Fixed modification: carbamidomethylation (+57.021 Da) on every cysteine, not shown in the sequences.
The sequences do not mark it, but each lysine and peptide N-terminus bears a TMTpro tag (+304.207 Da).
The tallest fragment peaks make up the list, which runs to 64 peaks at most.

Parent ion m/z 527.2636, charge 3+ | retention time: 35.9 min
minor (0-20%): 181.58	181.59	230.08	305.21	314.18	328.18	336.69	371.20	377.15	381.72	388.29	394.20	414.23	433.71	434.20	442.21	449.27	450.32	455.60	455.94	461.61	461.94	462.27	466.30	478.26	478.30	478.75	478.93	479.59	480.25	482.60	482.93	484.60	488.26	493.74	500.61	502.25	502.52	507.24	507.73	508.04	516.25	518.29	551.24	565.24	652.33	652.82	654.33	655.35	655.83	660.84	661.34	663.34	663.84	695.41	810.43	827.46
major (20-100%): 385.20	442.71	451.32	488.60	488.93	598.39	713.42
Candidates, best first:
1. SGS(+79.97)HNDFK: moderate
2. S(+79.97)GSHNDFK: very low
Precursor neutral mass: 1578.769 Da
Labelled peaks for the first candidate: internal-ND at 230.08, whole tag at 305.21, b(4)-H3PO4++ at 328.18, internal-NDF at 377.15, b(5)-H3PO4++ at 385.20, y(4)++ at 414.23, b(6)-H3PO4++ at 442.71, b(2)+ at 449.27, y(1)+ at 451.32, b(7)-H3PO4++ at 516.25, b(3)-H3PO4+ at 518.29, b(7)++ at 565.24, y(2)+ at 598.39, b(4)-H3PO4+ at 655.35, y(3)-H2O+ at 695.41, y(3)+ at 713.42, y(4)-NH3+ at 810.43, y(4)+ at 827.46

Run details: Taxon: Plasmodium falciparum 3D7. Conditions of this sample: strain: 3D7; material: schizonts; treatment: compound 2 for 2 h then washout for 15 min; extract: phosphopeptides (SMOAC TiO2 and Fe-NTA), high pH reversed-phase fraction; tmt mix: PKG-GFP control, pkg T695A and pkg T695E lines (rapamycin treated), 3 biological x 2 technical replicates; fraction: 4. Digestion was done with trypsin. Recorded with CID fragmentation (instrument: Orbitrap Eclipse).